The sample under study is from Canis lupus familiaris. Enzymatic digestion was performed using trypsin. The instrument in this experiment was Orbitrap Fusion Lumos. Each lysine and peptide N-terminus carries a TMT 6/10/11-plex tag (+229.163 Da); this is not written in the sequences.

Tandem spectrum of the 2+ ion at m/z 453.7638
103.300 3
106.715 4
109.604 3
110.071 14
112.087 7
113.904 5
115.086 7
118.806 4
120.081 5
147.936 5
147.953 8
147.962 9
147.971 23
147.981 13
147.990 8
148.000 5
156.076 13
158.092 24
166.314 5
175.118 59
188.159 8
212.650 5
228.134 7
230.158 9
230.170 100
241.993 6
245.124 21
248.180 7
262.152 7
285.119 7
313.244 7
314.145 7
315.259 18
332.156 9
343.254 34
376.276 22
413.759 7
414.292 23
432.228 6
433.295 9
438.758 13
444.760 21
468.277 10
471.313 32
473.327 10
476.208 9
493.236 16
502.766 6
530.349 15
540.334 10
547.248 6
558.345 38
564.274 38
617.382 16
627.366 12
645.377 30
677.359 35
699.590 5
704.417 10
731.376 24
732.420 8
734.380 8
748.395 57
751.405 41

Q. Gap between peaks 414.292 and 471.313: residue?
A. The residue matching the gap of 57.021 is glycine (G), residue mass 57.021.

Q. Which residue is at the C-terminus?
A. Arginine, R.

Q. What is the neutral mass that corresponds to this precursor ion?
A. M = (m/z − 1.00728) × 2 = 905.513 Da.

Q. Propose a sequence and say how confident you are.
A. LAGSSSR 99%

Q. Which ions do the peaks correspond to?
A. y1 +R (175.118), y2 +S (262.152), y5 +GSS (493.236), y6 +A (564.274), b1 +L (343.254), b2 +A (414.292), b3 +G (471.313), b4 +S (558.345), b5 +S (645.377), y1-NH3 (158.092), y2-NH3 (245.124), y3-NH3 (332.156), y5-NH3 (476.208), y6-NH3 (547.248), b4-H2O (540.334), b5-H2O (627.366), a1 (315.259), a4 (530.349), a5 (617.382), parent-H2O 2+ (444.760), imm R-NH3 (112.087), intact tag (230.170)